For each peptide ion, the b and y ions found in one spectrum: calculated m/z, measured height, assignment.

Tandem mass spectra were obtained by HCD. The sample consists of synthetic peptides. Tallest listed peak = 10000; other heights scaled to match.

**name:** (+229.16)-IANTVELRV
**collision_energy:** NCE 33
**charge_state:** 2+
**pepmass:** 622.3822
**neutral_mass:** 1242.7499
274.187 = 435 y2,
343.254 = 3696 b1,
387.271 = 10000 y3,
414.291 = 1305 b2,
516.314 = 217 y4,
528.334 = 870 b3,
563.843 = 4131 b8^2,
615.382 = 435 y5,
629.382 = 1957 b4,
716.430 = 435 y6,
728.450 = 1740 b5,
830.473 = 870 y7,
857.493 = 5435 b6,
901.510 = 2174 y8,
970.577 = 435 b7
END

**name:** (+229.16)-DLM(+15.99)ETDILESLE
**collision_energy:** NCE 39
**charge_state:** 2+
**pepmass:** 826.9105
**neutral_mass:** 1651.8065
148.060 = 1300 y1,
261.145 = 900 y2,
345.197 = 1100 b1,
458.281 = 1100 b2,
605.317 = 2000 b3,
734.359 = 1200 b4,
835.407 = 600 b5,
950.434 = 10000 b6,
1063.518 = 3201 b7,
1176.602 = 400 b8
END

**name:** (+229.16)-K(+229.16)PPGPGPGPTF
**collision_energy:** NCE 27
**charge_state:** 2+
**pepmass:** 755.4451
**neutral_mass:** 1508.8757
267.134 = 200 y2,
364.187 = 1000 y3,
496.818 = 1000 b6^2,
518.261 = 2600 y5,
545.345 = 500 b7^2,
573.855 = 3401 b8^2,
575.282 = 200 y6,
587.428 = 10000 b1,
622.382 = 300 b9^2,
672.335 = 1700 y7,
672.906 = 4299 b10^2,
684.481 = 400 b2,
729.357 = 900 y8,
826.409 = 600 y9,
838.555 = 2300 b4,
923.462 = 9902 y10,
992.629 = 2700 b6,
1146.703 = 1100 b8
END

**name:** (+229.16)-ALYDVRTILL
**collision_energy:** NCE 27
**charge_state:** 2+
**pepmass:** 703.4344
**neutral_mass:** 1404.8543
245.186 = 300 y2,
301.207 = 600 b1,
414.291 = 400 b2,
474.279 = 300 b6^2,
524.803 = 200 b7^2,
577.355 = 200 b3,
581.345 = 600 b8^2,
637.887 = 1700 b9^2,
692.382 = 10000 b4,
714.487 = 9800 y6,
791.450 = 100 b5,
829.514 = 100 y7,
992.578 = 200 y8,
1105.662 = 200 y9
END

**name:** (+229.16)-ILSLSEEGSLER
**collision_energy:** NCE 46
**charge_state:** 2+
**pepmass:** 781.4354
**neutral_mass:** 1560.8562
175.119 = 10000 y1,
304.162 = 1000 y2,
343.254 = 7798 b1,
417.246 = 600 y3,
456.338 = 4099 b2,
504.278 = 500 y4,
543.370 = 5098 b3,
561.299 = 3601 y5,
656.454 = 2000 b4,
690.342 = 1600 y6,
743.486 = 1801 b5,
819.384 = 400 y7,
872.529 = 1200 b6,
906.416 = 600 y8,
1001.572 = 500 b7,
1019.500 = 400 y9,
1058.593 = 500 b8,
1106.532 = 700 y10,
1145.625 = 200 b9,
1219.616 = 700 y11
END

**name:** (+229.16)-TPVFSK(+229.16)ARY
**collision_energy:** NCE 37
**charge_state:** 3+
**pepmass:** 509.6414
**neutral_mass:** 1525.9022
182.081 = 500 y1,
331.218 = 4399 b1,
338.182 = 200 y2,
383.742 = 100 y4^2,
409.219 = 200 y3,
428.271 = 100 b2,
500.793 = 600 y6^2,
527.339 = 3301 b3,
550.327 = 300 y7^2,
559.852 = 2500 b6^2,
595.371 = 1801 b7^2,
598.853 = 10000 y8^2,
673.421 = 400 b8^2,
674.407 = 600 b4,
761.440 = 200 b5,
766.477 = 100 y4,
853.509 = 400 y5,
1000.578 = 700 y6,
1099.646 = 300 y7,
1196.699 = 600 y8
END

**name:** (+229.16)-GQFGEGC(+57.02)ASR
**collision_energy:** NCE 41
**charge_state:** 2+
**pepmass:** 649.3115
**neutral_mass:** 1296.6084
175.119 = 10000 y1,
262.151 = 1200 y2,
287.192 = 3701 b1,
333.188 = 1500 y3,
415.250 = 6899 b2,
493.219 = 700 y4,
550.240 = 6001 y5,
562.319 = 3301 b3,
619.340 = 3701 b4,
736.304 = 2800 y7,
748.383 = 5601 b5,
805.404 = 4199 b6,
883.373 = 2700 y8,
965.435 = 3301 b7,
1011.431 = 700 y9,
1036.472 = 800 b8
END

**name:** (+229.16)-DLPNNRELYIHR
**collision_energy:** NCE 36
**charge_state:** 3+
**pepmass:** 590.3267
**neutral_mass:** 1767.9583
175.119 = 9800 y1,
312.178 = 1100 y2,
345.197 = 4700 b1,
425.262 = 1300 y3,
458.281 = 5801 b2,
470.264 = 1200 b6^2,
493.780 = 400 y7^2,
534.785 = 1300 b7^2,
550.802 = 600 y8^2,
588.325 = 2800 y4,
591.327 = 3101 b8^2,
656.349 = 2100 y10^2,
669.377 = 2000 b4,
672.859 = 8398 b9^2,
701.409 = 2900 y5,
712.891 = 10000 y11^2,
729.401 = 4199 b10^2,
783.420 = 1100 b5,
797.931 = 2500 b11^2,
830.452 = 3701 y6,
1344.711 = 1100 b9,
1457.795 = 800 b10
END

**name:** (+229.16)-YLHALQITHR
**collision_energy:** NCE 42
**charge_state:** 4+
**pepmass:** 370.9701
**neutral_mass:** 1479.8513
156.593 = 600 y2^2,
175.119 = 4700 y1,
207.116 = 100 y3^2,
312.178 = 2400 y2,
322.192 = 9702 b3^2,
357.710 = 2200 b4^2,
393.234 = 5801 b1,
413.226 = 2200 y3,
506.318 = 10000 b2,
526.310 = 600 y4,
643.377 = 1600 b3,
654.368 = 300 y5,
714.414 = 800 b4
END

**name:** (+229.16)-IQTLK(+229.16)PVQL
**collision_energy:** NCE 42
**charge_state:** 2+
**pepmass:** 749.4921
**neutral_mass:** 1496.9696
132.102 = 300 y1,
260.160 = 1600 y2,
343.254 = 10000 b1,
456.282 = 1400 y4,
471.313 = 6699 b2,
521.855 = 8701 b5^2,
570.381 = 800 b6^2,
572.361 = 7402 b3,
619.915 = 2100 b7^2,
683.945 = 800 b8^2,
685.445 = 4800 b4,
813.540 = 3201 y5,
926.624 = 400 y6,
1027.671 = 400 y7,
1042.703 = 600 b5,
1155.730 = 600 y8
END

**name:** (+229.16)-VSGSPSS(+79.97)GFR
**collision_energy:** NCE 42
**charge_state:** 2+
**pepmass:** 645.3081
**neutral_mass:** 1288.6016
175.119 = 7300 y1,
322.187 = 300 y2,
329.239 = 4700 b1,
379.209 = 2400 y3,
416.271 = 1600 b2,
473.292 = 3201 b3,
560.324 = 10000 b4,
744.409 = 400 b6
END

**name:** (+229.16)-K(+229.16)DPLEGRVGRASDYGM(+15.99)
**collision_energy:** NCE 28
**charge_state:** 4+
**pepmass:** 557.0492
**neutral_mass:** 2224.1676
166.053 = 500 y1,
223.075 = 200 y2,
294.218 = 100 b1^2,
351.731 = 10000 b2^2,
386.138 = 200 y3,
418.924 = 200 b7^3,
456.800 = 100 b4^2,
521.321 = 2600 b5^2,
592.777 = 1899 y11^2,
614.020 = 500 b13^3,
668.374 = 100 b14^3,
687.381 = 200 b15^3,
762.367 = 2700 y14^2
END

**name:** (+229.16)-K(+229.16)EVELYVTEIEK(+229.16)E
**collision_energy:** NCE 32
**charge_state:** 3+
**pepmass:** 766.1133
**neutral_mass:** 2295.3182
294.218 = 290 b1^2,
358.739 = 1594 b2^2,
408.273 = 1014 b3^2,
472.794 = 6665 b4^2,
505.318 = 2610 y2,
529.337 = 8408 b5^2,
587.428 = 290 b1,
610.868 = 10000 b6^2,
634.361 = 3479 y3,
660.402 = 4783 b7^2,
710.926 = 1884 b8^2,
716.471 = 290 b2,
747.445 = 2754 y4,
775.448 = 2029 b9^2,
815.539 = 290 b3,
831.990 = 435 b10^2,
876.488 = 1594 y5,
896.511 = 290 b11^2,
944.582 = 724 b4,
977.535 = 3333 y6,
1057.666 = 580 b5,
1076.604 = 1160 y7,
1220.729 = 580 b6,
1239.667 = 435 y8,
1319.797 = 290 b7,
1352.751 = 145 y9
END

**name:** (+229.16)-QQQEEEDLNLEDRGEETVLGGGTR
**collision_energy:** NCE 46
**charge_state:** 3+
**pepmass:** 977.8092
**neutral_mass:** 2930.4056
175.119 = 7900 y1,
276.167 = 700 y2,
333.188 = 800 y3,
358.229 = 10000 b1,
390.210 = 1300 y4,
447.231 = 3601 y5,
486.287 = 6299 b2,
560.315 = 2400 y6,
614.346 = 4099 b3,
616.323 = 1899 y12^2,
659.383 = 1700 y7,
673.837 = 600 y13^2,
743.389 = 4099 b4,
760.431 = 2600 y8,
872.431 = 2800 b5,
889.474 = 1899 y9,
908.463 = 500 y17^2,
1001.474 = 1300 b6,
1018.516 = 800 y10,
1030.498 = 400 y19^2,
1075.538 = 2500 y11,
1086.498 = 200 b16^2,
1116.501 = 4099 b7,
1229.585 = 600 b8,
1343.628 = 600 b9
END